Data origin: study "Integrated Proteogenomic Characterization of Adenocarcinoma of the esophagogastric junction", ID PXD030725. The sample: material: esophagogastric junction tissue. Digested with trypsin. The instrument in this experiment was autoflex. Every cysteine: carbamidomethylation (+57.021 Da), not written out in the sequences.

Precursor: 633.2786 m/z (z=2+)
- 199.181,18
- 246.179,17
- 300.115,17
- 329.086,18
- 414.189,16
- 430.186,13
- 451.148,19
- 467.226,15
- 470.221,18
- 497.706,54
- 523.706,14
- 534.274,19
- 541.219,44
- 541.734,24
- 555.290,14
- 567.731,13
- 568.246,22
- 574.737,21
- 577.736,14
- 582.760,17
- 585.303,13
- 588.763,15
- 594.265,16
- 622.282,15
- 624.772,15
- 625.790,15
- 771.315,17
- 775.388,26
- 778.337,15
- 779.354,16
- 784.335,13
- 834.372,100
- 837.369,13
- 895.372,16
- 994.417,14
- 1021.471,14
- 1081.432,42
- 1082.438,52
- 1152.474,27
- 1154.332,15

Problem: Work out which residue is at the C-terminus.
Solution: Lysine, written K.

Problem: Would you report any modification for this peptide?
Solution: No.

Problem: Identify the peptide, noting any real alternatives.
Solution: LASCGQDCQVK
Chance of being right: 99%

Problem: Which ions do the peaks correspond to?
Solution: y7 = 834.37, y8^2+ = 497.71, y9 M+1 = 1082.44, y9^2+ = 541.22, y9 = 1081.43, y10 = 1152.47, y4 = 534.27, y2 = 246.18, precursor-NH3^2+ = 624.77, y8 = 994.42, y10-H2O^2+ = 567.73

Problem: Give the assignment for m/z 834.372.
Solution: What appears at m/z 834.372 is y7, namely the last 7 residues (GQDCQVK), charge 1+.

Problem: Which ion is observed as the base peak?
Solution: m/z 834.372 is identified as y7, representing the last 7 residues (GQDCQVK), charge 1+.

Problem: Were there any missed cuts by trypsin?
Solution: No missed cleavages.

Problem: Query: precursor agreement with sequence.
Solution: m/z (calc) = 633.2843; error = -9.0 ppm.